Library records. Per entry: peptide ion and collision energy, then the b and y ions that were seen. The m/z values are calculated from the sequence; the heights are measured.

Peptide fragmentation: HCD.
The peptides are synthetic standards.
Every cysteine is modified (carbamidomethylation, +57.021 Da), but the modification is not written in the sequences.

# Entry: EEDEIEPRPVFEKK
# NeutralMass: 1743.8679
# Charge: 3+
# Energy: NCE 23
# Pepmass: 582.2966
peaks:
147.1128|5 "y1"
259.0925|7 "b2"
275.2078|5 "y2"
374.2236|2 "y6++"
452.2742|3 "y7++"
500.8005|83 "y8++"
503.1620|1 "b4"
565.3218|100 "y9++"
621.8639|64 "y10++"
686.3852|19 "y11++"
743.8986|45 "y12++"
808.4199|3 "y13++"

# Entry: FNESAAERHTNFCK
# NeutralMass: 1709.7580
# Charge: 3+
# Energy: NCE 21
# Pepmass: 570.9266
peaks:
147.1128|2 "y1"
262.1186|32 "b2"
307.1435|1 "y2"
391.1612|11 "b3"
403.6843|1 "y6++"
453.2092|1 "b8++"
454.2119|1 "y3"
478.1932|2 "b4"
481.7349|5 "y7++"
521.7387|4 "b9++"
546.2562|4 "y8++"
549.2303|3 "b5"
568.2548|2 "y4"
572.2625|2 "b10++"
581.7747|14 "y9++"
617.2933|19 "y10++"
629.2840|1 "b11++"
660.8093|57 "y11++"
669.3025|2 "y5"
702.8182|1 "b12++"
725.3306|100 "y12++"
749.3101|1 "b7"
782.3521|42 "y13++"
806.3614|1 "y6"
962.4625|1 "y7"

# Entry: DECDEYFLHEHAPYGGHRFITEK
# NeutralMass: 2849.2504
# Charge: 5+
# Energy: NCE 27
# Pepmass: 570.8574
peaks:
147.1128|38 "y1"
245.0768|87 "b2"
405.1075|38 "b3"
435.5630|100 "y11+++"
522.7829|24 "y9++"
593.6289|54 "y15+++"
604.3146|29 "y10++"
631.3236|31 "y16+++"
680.3464|86 "y17+++"
688.3595|40 "y12++"
734.7008|87 "y18+++"
756.8890|31 "y13++"
777.7150|36 "y19+++"
816.0573|43 "y20+++"